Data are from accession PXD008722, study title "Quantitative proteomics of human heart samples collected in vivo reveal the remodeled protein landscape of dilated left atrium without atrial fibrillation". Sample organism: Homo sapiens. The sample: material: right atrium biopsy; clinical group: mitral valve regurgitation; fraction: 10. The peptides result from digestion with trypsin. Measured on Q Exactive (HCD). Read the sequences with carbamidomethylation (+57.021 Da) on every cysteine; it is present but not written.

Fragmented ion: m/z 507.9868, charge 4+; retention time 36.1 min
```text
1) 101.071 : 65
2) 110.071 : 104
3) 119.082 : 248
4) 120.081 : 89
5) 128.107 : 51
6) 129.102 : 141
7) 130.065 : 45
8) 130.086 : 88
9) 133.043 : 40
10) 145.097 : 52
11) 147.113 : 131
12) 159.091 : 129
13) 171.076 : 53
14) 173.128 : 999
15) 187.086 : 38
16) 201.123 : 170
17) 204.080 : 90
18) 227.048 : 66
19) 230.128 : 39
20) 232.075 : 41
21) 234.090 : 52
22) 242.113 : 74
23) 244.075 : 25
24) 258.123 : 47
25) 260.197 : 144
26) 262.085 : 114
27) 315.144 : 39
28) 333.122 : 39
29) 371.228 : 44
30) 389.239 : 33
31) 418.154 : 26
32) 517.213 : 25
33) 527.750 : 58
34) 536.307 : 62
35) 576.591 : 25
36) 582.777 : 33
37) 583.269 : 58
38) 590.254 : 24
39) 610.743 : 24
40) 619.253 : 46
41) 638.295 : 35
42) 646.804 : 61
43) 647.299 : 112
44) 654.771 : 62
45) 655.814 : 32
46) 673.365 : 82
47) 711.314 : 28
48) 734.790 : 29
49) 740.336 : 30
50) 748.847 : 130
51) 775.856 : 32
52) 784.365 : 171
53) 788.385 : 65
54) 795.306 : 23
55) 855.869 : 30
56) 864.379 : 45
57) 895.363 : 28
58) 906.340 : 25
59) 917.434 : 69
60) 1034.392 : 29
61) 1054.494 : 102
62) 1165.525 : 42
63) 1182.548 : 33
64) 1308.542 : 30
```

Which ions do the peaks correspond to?
imm Q at 101.071, imm H at 110.071, imm F at 120.081, y1-H2O at 129.102, y1-NH3 at 130.086, imm C(cam) at 133.043, y1 at 147.113, imm W at 159.091, a2 at 173.128, b2 at 201.123, CA-CO internal at 204.080, AW-CO internal at 230.128, CA internal at 232.075, TC-CO internal at 234.090, TC-H2O internal at 244.075, AW internal at 258.123, y2 at 260.197, TC internal at 262.085, WQ internal at 315.144, TCA internal at 333.122, y3-H2O at 371.228, y3 at 389.239, CAW internal at 418.154, y8++ at 527.750, y4 at 536.307, y13+++ at 576.591, y9-H2O++ at 582.777, y9-NH3++ at 583.269, y10-H2O++ at 646.804, y10-NH3++ at 647.299, y10++ at 655.814, y5 at 673.365, y11-NH3++ at 740.336, y11++ at 748.847, y12-NH3++ at 775.856, y12++ at 784.365, y6 at 788.385, y13-NH3++ at 855.869, y13++ at 864.379, y7 at 917.434, y8 at 1054.494, y9-NH3 at 1165.525, y9 at 1182.548

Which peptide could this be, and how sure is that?
SLTCAWQQHEDHFELK
Estimated confidence: near certain

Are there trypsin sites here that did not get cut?
The peptide contains none.

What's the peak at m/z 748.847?
The signal at m/z 748.847 is annotated y11++: the last 11 residues (WQQHEDHFELK), charge 2+.